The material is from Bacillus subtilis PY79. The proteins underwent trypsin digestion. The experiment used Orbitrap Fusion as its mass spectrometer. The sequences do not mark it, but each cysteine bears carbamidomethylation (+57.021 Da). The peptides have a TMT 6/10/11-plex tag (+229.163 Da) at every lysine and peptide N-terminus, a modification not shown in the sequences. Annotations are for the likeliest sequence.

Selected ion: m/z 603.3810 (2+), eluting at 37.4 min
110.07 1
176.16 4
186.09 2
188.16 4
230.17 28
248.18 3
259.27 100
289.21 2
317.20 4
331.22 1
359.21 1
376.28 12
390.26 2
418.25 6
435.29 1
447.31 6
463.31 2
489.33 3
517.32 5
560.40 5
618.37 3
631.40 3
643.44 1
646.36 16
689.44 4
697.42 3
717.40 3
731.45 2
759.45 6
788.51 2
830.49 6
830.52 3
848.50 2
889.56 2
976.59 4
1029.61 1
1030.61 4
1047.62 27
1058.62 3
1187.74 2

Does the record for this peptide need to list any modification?
No modification to report.

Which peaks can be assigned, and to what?
376.28 (y1), 447.31 (y2), 560.40 (y3), 689.44 (y4), 788.51 (y5), 889.56 (y6), 317.20 (b1), 418.25 (b2), 517.32 (b3), 646.36 (b4), 759.45 (b5), 830.49 (b6), 289.21 (a1), 390.26 (a2), 489.33 (a3), 618.37 (a4), 731.45 (a5), 230.17 (cleaved tag)

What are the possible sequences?
STVELAK - 99%

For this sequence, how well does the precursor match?
Referenced to the computed m/z of 603.3789, the error is +3.5 ppm.

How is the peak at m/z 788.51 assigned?
m/z 788.51 is assigned as y5, that is, the last 5 residues (VELAK), charge 1+.